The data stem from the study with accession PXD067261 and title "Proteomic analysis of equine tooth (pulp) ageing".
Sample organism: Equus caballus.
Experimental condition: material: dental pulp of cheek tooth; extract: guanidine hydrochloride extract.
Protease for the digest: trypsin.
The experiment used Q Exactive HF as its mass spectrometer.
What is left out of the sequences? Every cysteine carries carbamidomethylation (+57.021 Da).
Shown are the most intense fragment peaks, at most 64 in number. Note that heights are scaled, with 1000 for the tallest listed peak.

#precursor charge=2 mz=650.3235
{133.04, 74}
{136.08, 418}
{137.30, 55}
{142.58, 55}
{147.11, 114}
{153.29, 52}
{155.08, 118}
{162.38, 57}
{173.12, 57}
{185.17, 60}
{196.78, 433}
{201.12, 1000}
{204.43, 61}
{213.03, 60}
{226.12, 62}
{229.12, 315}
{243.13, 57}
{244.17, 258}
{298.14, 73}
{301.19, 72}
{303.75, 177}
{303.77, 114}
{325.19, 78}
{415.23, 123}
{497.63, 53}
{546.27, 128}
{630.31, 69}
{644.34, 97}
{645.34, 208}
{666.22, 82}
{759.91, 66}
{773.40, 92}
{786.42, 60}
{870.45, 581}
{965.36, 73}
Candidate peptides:
1) DLSNPGAVMGNPK, 0.99
Modified residues: none | Chemical formula: C54H90N16O19S | Theoretical neutral mass: 1298.6289 Da | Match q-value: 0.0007 | Source protein: Hemoglobin subunit beta (HBB, P02062) | Residues: 47-59 | Organism: Equus caballus | Measured neutral mass: 1298.632 Da | Order taken from the database: D1-L2, S3-N4, G6-A7, G10-N11
Fragment assignments: 147.11 -> y1, 155.08 -> PG internal, 201.12 -> a2, 226.12 -> PGA internal, 229.12 -> b2, 244.17 -> y2, 298.14 -> b3-H2O, 325.19 -> PGAV internal, 415.23 -> y4, 546.27 -> y5, 645.34 -> y6, 773.40 -> y8, 870.45 -> y9